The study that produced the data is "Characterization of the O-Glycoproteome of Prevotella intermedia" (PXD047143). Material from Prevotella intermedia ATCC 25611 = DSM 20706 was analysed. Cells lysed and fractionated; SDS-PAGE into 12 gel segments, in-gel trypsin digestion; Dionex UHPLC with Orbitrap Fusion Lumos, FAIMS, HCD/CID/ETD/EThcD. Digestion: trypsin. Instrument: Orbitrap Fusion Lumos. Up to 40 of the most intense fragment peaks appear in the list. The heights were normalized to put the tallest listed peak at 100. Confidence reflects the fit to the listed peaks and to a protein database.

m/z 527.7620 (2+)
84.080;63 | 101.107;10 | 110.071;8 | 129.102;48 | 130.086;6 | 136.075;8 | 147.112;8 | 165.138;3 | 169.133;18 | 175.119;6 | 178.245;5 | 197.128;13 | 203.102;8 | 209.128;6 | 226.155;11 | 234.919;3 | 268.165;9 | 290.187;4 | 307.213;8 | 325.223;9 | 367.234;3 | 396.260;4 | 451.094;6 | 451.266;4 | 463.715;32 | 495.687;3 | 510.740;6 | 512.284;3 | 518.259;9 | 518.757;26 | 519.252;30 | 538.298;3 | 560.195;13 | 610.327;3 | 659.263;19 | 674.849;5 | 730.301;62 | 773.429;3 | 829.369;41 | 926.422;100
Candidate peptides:
- KPVAVYC(cys)R (prob. 0.90)
Elemental formula: C45H75N13O12S2
Intensity explained: 78%
Bonds covered: 6 of 7
Assignments:
- y7, 926.422
- immonium K-17, 84.080
- y5, 730.301
- y6, 829.369
- y7(2+), 463.715
- prec-17(2+), 519.252
- prec-18(2+), 518.757
- y4, 659.263
- PV-28 internal, 169.133
- PV internal, 197.128
- y3, 560.195
- b2, 226.155
- a1, 101.107
- PVA internal, 268.165
- b3, 325.223
- immonium Y, 136.075
- b3-18, 307.213
- y1, 175.119
- b2-17, 209.128
- b4, 396.260
- PVAV internal, 367.234